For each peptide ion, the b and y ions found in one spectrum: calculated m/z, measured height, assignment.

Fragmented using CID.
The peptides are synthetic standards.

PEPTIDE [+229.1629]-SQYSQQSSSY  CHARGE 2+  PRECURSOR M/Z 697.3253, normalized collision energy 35
[269.113, 384][y2]  [356.145, 154][y3]  [443.177, 269][y4]  [445.261, 192][b2]  [571.236, 384][y5]  [608.324, 653][b3]
[786.326, 384][y7]  [823.415, 692][b5]  [949.390, 115][y8]  [951.473, 999][b6]  [1038.505, 730][b7]  [1125.537, 730][b8]
[1212.569, 38][b9]

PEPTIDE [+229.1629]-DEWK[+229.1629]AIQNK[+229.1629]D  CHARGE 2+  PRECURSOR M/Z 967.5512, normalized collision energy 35
[345.197, 110][b1]  [474.240, 130][b2]  [491.303, 100][y2]  [544.811, 20][b5 2+]  [601.353, 40][b6 2+]  [605.346, 160][y3]
[637.895, 60][y7 2+]  [660.319, 70][b3]  [665.382, 40][b7 2+]  [722.403, 100][b8 2+]  [730.935, 470][y8 2+]  [733.404, 440][y4]
[795.456, 999][y9 2+]  [846.488, 240][y5]  [901.032, 559][b9 2+]  [917.525, 410][y6]  [1017.577, 310][b4]  [1088.614, 280][b5]
[1201.698, 290][b6]  [1274.783, 120][y7]  [1329.757, 210][b7]  [1443.800, 130][b8]  [1460.863, 250][y8]  [1589.905, 90][y9]

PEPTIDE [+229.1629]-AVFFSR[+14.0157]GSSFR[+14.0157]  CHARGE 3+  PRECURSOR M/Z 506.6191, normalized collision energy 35
[189.135, 250][y1]  [284.148, 10][y5 2+]  [301.207, 180][b1]  [336.203, 40][y2]  [369.206, 20][y6 2+]  [400.276, 290][b2]
[412.722, 40][y7 2+]  [423.235, 50][y3]  [476.284, 320][b6 2+]  [486.257, 80][y8 2+]  [510.267, 40][y4]  [547.344, 569][b3]
[548.311, 180][b8 2+]  [559.791, 140][y9 2+]  [567.289, 669][y5]  [591.827, 440][b9 2+]  [609.325, 220][y10 2+]  [665.361, 999][b10 2+]
[694.413, 480][b4]  [781.445, 350][b5]  [1182.647, 10][b9]

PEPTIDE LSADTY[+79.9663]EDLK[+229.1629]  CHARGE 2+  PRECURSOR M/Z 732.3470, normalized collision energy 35
[272.160, 10][b3]  [376.276, 999][y1]  [387.187, 150][b4]  [488.235, 130][b5]  [489.360, 629][y2]  [539.257, 180][y6 2+]
[596.770, 200][y7 2+]  [604.387, 410][y3]  [632.289, 490][y8 2+]  [675.805, 240][y9 2+]  [860.307, 110][b7]  [975.334, 210][b8]
[976.459, 470][y5]  [1077.507, 340][y6]  [1088.418, 230][b9]  [1192.534, 180][y7]  [1263.571, 20][y8]

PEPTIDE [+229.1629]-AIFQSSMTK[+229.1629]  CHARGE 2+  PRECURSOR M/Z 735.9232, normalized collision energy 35
[301.207, 500][b1]  [376.276, 360][y1]  [414.291, 619][b2]  [477.323, 320][y2]  [529.281, 10][y7 2+]  [561.360, 430][b3]
[585.823, 50][y8 2+]  [608.364, 210][y3]  [689.418, 559][b4]  [695.396, 440][y4]  [776.450, 180][b5]  [782.428, 749][y5]
[863.482, 180][b6]  [910.487, 390][y6]  [994.523, 160][b7]  [1057.555, 999][y7]  [1095.571, 250][b8]  [1170.639, 440][y8]